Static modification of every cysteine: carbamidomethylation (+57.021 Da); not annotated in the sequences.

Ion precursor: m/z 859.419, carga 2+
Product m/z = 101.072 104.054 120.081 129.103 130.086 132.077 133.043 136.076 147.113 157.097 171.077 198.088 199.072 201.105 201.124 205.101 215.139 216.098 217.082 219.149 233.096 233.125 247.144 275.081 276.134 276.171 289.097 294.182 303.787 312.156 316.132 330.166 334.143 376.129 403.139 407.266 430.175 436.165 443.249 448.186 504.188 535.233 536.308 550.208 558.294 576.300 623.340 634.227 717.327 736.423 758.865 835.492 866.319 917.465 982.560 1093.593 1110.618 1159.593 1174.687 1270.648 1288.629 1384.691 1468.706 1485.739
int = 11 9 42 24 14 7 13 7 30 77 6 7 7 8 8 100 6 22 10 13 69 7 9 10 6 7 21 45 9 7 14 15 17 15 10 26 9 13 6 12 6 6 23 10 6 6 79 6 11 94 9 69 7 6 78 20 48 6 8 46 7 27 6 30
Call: TMTNCQFVLSELFK - 99%
Modifications: only the fixed ones
Calculated monoisotopic mass: 1716.8215 Da
Explained intensity: 86%
Backbone bonds with an ion: 12 of 13
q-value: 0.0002
Protein match: arginine--tRNA ligase (LOC116289578, A0A6P8HB84)
Peak labels: 147.113 -> y1 | 294.182 -> y2 | 407.266 -> y3 | 536.308 -> y4 | 623.340 -> y5 | 736.423 -> y6 | 835.492 -> y7 | 982.560 -> y8 | 1110.618 -> y9 | 1270.648 -> y10 | 1384.691 -> y11 | 1485.739 -> y12 | 233.096 -> b2 | 334.143 -> b3 | 448.186 -> b4 | 129.103 -> y1-18 | 130.086 -> y1-17 | 276.171 -> y2-18 | 1093.593 -> y9-17 | 1468.706 -> y12-17 | 316.132 -> b3-18 | 430.175 -> b4-18 | 866.319 -> b7-17 | 205.101 -> a2 | 198.088 -> int. TN-18 | 199.072 -> int. SE-18 | 201.124 -> int. LS | 216.098 -> int. TN | 217.082 -> int. SE | 219.149 -> int. FV-28 | 247.144 -> int. FV | 275.081 -> int. NC | 276.134 -> int. QF | 289.097 -> int. CQ | 312.156 -> int. LSE-18 | 330.166 -> int. LSE | 376.129 -> int. TNC | 403.139 -> int. NCQ | 436.165 -> int. CQF | 443.249 -> int. LSEL | 504.188 -> int. TNCQ | 535.233 -> int. CQFV | 550.208 -> int. NCQF | 101.072 -> imm(Q) | 104.054 -> imm(M) | 120.081 -> imm(F) | 133.043 -> imm(C(cam))

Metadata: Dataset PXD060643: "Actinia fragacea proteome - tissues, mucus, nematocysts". Organism of origin: Actinia fragacea. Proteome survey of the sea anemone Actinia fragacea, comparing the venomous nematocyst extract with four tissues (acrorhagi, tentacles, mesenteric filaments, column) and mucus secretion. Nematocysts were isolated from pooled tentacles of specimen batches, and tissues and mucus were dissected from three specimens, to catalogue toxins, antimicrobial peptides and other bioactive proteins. The sample: extract: SDT buffer protein extract, trypsin digest. The digest was prepared with trypsin. Which instrument and fragmentation? Q Exactive HF and HCD.